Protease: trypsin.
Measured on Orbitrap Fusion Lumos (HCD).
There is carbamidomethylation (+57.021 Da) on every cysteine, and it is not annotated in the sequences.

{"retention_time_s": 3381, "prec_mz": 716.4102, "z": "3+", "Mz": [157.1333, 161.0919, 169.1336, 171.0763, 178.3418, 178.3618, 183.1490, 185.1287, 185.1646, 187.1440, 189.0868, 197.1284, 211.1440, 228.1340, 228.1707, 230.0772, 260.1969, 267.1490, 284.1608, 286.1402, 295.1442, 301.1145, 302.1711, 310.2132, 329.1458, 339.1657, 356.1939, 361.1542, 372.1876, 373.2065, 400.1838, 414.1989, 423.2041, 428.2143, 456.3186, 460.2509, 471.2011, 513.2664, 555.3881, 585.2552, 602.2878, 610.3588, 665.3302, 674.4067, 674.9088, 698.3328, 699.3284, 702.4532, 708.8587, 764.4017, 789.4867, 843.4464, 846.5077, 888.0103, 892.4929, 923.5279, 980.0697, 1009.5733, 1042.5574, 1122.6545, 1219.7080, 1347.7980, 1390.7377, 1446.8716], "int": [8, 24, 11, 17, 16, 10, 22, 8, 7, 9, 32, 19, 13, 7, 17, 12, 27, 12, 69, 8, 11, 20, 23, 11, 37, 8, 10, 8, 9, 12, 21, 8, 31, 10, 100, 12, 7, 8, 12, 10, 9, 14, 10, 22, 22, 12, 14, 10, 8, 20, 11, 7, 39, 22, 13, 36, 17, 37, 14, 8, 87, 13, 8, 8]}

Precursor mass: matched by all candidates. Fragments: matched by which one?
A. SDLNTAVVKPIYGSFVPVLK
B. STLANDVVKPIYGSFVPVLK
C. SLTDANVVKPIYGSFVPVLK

Answer: B
The number of matched b and y ions is 14 for A, 19 for B and 16 for C.

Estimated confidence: confident, 99%
Peaks accounted for: internal LA-CO (157.1333) | a2 (161.0919) | internal VP-CO (169.1336) | b2-H2O (171.0763) | internal PI-CO (183.1490) | internal LA (185.1287) | b2 (189.0868) | internal VP (197.1284) | internal PI (211.1440) | internal VK (228.1707) | internal ND (230.0772) | y2 (260.1969) | b3-H2O (284.1608) | internal AND (301.1145) | b3 (302.1711) | internal PVL (310.2132) | internal NDV (329.1458) | b4 (373.2065) | internal ANDV (400.1838) | internal LAND (414.1989) | internal NDVV (428.2143) | y4 (456.3186) | y5 (555.3881) | b6-NH3 (585.2552) | y11^2 (610.3588) | internal PIYGSF (665.3302) | y12^2 (674.4067) | y12^2 13C (674.9088) | y6 (702.4532) | y7 (789.4867) | y8 (846.5077) | y16^2 (888.0103) | y17^2 (923.5279) | y18^2 (980.0697) | y9 (1009.5733) | y10 (1122.6545) | y11 (1219.7080) | y12 (1347.7980) | y13 (1446.8716)